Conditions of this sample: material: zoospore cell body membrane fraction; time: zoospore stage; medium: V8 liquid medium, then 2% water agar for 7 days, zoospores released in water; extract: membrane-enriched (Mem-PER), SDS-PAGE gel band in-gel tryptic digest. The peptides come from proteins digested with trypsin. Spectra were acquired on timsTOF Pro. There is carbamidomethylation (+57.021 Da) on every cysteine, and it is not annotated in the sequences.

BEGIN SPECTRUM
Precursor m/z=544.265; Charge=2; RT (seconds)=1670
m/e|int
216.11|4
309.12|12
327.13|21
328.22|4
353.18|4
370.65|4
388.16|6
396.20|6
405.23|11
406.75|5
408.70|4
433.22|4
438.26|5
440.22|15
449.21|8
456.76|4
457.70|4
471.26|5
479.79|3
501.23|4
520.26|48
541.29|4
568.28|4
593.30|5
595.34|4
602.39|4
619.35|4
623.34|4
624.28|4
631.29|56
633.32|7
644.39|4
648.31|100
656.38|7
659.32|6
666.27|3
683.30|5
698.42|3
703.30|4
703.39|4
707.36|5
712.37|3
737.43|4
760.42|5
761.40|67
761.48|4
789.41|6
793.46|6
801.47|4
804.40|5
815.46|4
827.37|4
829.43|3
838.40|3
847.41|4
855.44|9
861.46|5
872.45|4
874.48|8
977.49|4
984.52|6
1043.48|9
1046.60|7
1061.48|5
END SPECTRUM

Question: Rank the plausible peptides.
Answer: [Gln->pyro-Glu]-QSQLQDMVR
Probability: 0.98

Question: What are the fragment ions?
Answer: 648.31 (y5), 761.40 (y6), 631.29 (y5-NH3), 520.26 (y4), 327.13 (b3), 440.22 (b4), 309.12 (b3-H2O), 405.23 (y3), 683.30 (b6), 568.28 (b5), 666.27 (b6-NH3)

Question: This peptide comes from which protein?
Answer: 1,3-beta-glucan synthase (L917_03499, W2LSR4), residues 1003 to 1011 (shared; other genes: 3).

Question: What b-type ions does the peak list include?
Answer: b3, b4, b5 and b6.

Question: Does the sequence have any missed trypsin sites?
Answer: It has none.

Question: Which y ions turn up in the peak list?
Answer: y3, y4, y5 and y6.